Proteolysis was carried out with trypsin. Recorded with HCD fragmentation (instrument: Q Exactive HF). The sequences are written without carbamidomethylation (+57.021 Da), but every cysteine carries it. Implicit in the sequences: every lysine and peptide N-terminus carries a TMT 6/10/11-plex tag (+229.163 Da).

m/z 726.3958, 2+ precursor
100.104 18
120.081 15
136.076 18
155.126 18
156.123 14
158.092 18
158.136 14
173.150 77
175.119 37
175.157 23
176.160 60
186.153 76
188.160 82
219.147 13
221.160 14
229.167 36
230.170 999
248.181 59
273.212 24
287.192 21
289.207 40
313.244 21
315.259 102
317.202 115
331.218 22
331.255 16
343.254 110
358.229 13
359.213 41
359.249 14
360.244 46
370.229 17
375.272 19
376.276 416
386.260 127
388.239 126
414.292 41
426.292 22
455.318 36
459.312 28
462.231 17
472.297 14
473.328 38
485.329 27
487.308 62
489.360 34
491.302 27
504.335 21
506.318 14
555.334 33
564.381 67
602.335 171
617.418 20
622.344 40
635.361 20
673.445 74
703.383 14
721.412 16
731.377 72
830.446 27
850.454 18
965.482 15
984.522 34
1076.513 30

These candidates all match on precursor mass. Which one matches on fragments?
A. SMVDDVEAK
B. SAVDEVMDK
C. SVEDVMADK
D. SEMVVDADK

B, which is SAVDEVMDK. Matched b and y ions stand at 3 for A, 13 for B, 4 for C and 4 for D.

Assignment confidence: near certain
Peak assignments:
230.170: intact tag
376.276: y1
602.335: b4
388.239: b2
317.202: b1
731.377: b5
487.308: b3
360.244: a2
622.344: y3
289.207: a1
1076.513: b8
459.312: a3
491.302: y2
830.446: b6
850.454: y5
370.229: b2-H2O
721.412: y4
965.482: y6
359.249: y1-NH3
703.383: a5